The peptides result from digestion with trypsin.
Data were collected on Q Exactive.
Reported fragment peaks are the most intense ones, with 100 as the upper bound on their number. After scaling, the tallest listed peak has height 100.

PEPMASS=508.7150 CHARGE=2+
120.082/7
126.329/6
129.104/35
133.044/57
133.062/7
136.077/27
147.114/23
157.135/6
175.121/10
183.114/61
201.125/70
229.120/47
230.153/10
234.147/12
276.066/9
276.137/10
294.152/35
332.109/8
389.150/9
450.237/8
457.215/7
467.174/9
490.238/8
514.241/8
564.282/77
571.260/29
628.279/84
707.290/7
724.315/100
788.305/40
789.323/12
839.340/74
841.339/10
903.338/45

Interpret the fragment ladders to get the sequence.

Precursor at m/z 508.7150 and 2+, hence neutral mass 1015.415 Da.

y series, C-terminal residue first, counted from water plus a proton (19.018):
y1 147.114: +128.096 = K
y2 294.152: +147.038 = M(+15.99)
y3 457.215: +163.063 = Y
y4 514.241: +57.026 = G
y5 571.260: +57.019 = G
y6 628.279: +57.019 = G
y7 788.305: +160.026 = C(+57.02)
y8 903.338: +115.033 = D
End of the y ladder to MH+: 113.08 = L/I

b fragments, read from the N-terminus, starting with one proton (1.007):
b2 229.120: +228.113 = a gap that may be D + L/I, or E + V, or M + P (this step gives no order)
b3 389.150: +160.030 = C(+57.02)

The peptide that matches is LDC[+57.0215]GGGYM[+15.9949]K, with a calculated mass of 1015.410 Da. Note that the steps do not separate L from I.

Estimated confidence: 0.99
Explained peaks: {"y1-H2O": 129.10, "imm. C(cam)": 133.04, "imm. Y": 136.08, "y1": 147.11, "a2": 201.13, "b2": 229.12, "y2-CH4SO": 230.15, "DC[+57.0215] internal": 276.07, "y2": 294.15, "b3": 389.15, "y4-CH4SO": 450.24, "y3": 457.22, "y4": 514.24, "y6-CH4SO": 564.28, "y5": 571.26, "y6": 628.28, "y7-CH4SO": 724.32, "y7": 788.31, "y8-CH4SO": 839.34, "y8": 903.34}